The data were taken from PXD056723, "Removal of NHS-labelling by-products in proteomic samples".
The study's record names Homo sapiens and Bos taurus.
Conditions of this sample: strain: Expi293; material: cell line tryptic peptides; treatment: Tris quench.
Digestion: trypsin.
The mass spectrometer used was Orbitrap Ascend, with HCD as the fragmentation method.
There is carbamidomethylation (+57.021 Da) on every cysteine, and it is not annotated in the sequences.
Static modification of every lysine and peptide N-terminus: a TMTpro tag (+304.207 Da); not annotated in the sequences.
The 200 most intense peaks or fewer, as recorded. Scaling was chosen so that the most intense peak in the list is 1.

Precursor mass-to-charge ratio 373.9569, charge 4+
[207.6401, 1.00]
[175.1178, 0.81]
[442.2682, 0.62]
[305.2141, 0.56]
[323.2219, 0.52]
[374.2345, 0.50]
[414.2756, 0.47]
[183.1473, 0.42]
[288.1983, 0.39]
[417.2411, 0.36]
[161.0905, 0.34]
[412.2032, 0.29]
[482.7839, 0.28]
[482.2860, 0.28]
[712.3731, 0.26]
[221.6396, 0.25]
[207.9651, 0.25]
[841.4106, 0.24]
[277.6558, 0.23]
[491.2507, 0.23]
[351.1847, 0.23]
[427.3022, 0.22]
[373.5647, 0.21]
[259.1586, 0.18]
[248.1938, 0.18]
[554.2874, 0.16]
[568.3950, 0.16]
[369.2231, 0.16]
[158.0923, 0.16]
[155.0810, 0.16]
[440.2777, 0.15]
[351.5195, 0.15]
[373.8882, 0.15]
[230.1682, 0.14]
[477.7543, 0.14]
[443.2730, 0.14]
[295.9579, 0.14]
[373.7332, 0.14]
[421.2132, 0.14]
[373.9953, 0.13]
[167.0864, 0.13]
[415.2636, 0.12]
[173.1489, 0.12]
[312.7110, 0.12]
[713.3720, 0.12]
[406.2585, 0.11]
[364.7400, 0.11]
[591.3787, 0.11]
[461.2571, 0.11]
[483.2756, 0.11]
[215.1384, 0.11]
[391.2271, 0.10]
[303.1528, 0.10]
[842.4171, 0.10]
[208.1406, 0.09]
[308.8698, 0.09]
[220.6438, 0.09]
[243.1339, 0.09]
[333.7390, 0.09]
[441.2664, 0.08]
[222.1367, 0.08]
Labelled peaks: y(1) (175.12) | y(2) (288.20) | y(3) (417.24) | y(4)(2+) (277.66) | y(6) (712.37) | y(7) (841.41) | y(7)(2+) (421.21) | y(8)(2+) (477.75) | y(9)(3+) (351.18) | b(1) (442.27) | b(1)(2+) (221.64) | b(4)(2+) (391.23) | y(1)-17 (158.09) | y(7)-18(2+) (412.20) | b(6)-18(2+) (461.26) | a(1) (414.28) | internal LE-28 (215.14) | internal LE (243.13) | whole tag (305.21) | y(9)(3+) isotope (351.52) | b(1) isotope (443.27) | y(6) isotope (713.37) | y(7) isotope (842.42)
Leading candidate: HPLEGTHELR, 99%
Theoretical neutral mass: 1491.8119 Da | Mass error: -8.9 ppm | Cleavages seen: 8 of 9 | Stretches of unproven order: G5-T6